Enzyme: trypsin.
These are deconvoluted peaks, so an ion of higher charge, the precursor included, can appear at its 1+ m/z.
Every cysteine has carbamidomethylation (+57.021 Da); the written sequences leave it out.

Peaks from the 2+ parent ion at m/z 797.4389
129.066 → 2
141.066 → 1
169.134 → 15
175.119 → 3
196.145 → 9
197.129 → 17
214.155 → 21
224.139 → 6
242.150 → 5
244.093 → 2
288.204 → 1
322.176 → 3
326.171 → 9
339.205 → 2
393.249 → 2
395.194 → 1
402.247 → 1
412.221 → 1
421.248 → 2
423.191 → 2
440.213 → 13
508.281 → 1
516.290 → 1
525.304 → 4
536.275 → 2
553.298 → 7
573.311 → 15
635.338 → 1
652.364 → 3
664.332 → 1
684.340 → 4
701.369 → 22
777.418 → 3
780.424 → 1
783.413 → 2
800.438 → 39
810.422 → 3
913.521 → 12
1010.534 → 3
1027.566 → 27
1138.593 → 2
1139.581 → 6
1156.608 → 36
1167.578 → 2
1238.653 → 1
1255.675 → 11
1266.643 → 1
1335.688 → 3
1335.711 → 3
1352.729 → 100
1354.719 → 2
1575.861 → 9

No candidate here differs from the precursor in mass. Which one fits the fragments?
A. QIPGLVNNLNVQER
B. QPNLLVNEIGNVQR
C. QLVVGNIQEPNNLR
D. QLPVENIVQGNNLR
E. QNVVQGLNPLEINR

Best fit: D
Match counts for b and y ions: 5 for A, 4 for B, 6 for C, 14 for D and 2 for E.

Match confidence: 99%
What each peak is:
175.12,y1
288.20,y2
402.25,y3
516.29,y4
573.31,y5
701.37,y6
800.44,y7
913.52,y8
1027.57,y9
1156.61,y10
1255.68,y11
1352.73,y12
242.15,b2
339.21,b3
684.34,y6-NH3
783.41,y7-NH3
1010.53,y9-NH3
1138.59,y10-H2O
1139.58,y10-NH3
1238.65,y11-NH3
1335.71,y12-NH3
224.14,b2-H2O
322.18,b3-NH3
421.25,b4-NH3
664.33,b6-NH3
777.42,b7-NH3
214.16,a2
169.13,internal-PV-CO
197.13,internal-PV
244.09,internal-EN
326.17,internal-PVE
440.21,internal-PVEN
553.30,internal-PVENI
652.36,internal-PVENIV